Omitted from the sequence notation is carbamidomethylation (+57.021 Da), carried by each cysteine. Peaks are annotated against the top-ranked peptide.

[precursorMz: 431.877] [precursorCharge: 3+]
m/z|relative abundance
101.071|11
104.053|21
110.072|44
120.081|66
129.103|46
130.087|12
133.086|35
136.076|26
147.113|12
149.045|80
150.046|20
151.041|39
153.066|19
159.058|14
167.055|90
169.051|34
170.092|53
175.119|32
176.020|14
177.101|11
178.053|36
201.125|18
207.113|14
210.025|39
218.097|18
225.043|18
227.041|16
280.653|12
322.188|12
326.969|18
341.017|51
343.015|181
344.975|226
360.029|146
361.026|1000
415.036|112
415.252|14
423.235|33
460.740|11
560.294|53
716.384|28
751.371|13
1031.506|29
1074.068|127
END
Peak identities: imm. Q (101.071) | imm. M (104.053) | imm. H (110.072) | imm. F (120.081) | y1 (175.119) | a2 (218.097) | y4²⁺ (280.653) | y2 (322.188) | y3 (423.235) | y8²⁺ (460.740) | y4 (560.294) | y6 (716.384) | y9-NH3 (1031.506)
Likeliest peptide: NMQGFGVHTFR (high, 90%)
PTMs: none; Elemental formula: C57H84N18O15S; Calculated mass: 1292.6084 Da; Share of listed intensity explained: 13%; Backbone bonds with an ion: 6 of 10; Order not shown by the fragments: N1-Q3, G4-F5, G6-V7

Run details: The enzyme used for digestion was trypsin. Instrument | Orbitrap Fusion. Where isotope peaks gave a fragment's charge, it was converted to its singly charged m/z.